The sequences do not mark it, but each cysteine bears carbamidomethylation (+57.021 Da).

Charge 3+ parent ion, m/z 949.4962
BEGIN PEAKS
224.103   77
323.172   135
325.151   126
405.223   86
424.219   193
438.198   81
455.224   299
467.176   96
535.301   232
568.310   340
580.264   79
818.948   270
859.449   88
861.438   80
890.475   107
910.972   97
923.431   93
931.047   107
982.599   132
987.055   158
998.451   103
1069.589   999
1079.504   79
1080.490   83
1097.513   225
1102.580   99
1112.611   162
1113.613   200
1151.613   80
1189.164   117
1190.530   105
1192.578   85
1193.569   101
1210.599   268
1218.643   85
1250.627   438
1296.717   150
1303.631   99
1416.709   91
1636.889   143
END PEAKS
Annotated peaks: y8 859.449 | y10 +PL 1069.589 | y10++ 535.301 | y12 +NI 1296.717 | y16 1636.889 | y16++ 818.948 | b9 998.451 | b10 +V 1097.513 | b11 +I 1210.599 | b4-H2O 467.176 | b5-H2O 580.264 | b10-H2O 1079.504 | b10-NH3 1080.490 | b11-H2O 1192.578 | b11-NH3 1193.569 | internal-PGSVN 455.224 | internal-PGSVNI 568.310
Top candidate: EPEELQNTGVIPGSVNIPLDQVEGALK
Assignment confidence: 0.60
Not ruled out: something unlisted (0.40)
Neutral mass: 2845.467 Da

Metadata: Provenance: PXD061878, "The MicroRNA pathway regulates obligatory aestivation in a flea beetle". The sample was obtained from Psylliodes chrysocephalus. Conditions of this sample: material: whole body, adult females (pool of 4). enzyme=trypsin. For these measurements the instrument was Q Exactive and fragmentation was done by HCD.